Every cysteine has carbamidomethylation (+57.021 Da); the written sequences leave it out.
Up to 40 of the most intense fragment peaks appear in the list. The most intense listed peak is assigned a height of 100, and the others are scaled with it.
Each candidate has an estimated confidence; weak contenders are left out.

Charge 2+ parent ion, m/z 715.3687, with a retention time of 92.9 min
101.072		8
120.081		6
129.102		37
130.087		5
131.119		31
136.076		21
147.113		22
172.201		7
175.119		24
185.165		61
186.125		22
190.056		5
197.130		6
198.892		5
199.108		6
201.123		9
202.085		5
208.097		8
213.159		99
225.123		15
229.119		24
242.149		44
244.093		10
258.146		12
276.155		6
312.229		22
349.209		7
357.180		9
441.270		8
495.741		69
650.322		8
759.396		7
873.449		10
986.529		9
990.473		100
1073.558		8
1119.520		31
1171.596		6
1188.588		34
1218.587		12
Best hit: IQDSLNNQLQEK [99%]
Chemical formula: C59H100N18O23; Error: +1.4 ppm; Backbone bonds with an ion: 7 of 11; Neutral mass: 1428.723 Da; Order taken from the database: I1-Q2, N7-Q10
Interpreted peaks: y_1 +K (147.113), y_2 +E (276.155), y_6 (759.396), y_7 +N (873.449), y_8 +L (986.529), y_9 +S (1073.558), y_10 +D (1188.588), b_2 +IQ (242.149), b_3 +D (357.180), y_1-H2O (129.102), y_1-NH3 (130.087), y_2-H2O (258.146), y_11-NH3++ (650.322), b_2-NH3 (225.123), imm Q (101.072)

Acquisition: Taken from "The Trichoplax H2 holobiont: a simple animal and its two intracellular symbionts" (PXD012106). Sample: Trichoplax sp. H2. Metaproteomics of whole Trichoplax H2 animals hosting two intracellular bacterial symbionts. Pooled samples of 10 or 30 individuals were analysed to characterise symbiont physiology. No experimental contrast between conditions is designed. Conditions of this sample: material: whole animals. Protease: trypsin. The instrument was Q Exactive, and the fragmentation method was HCD.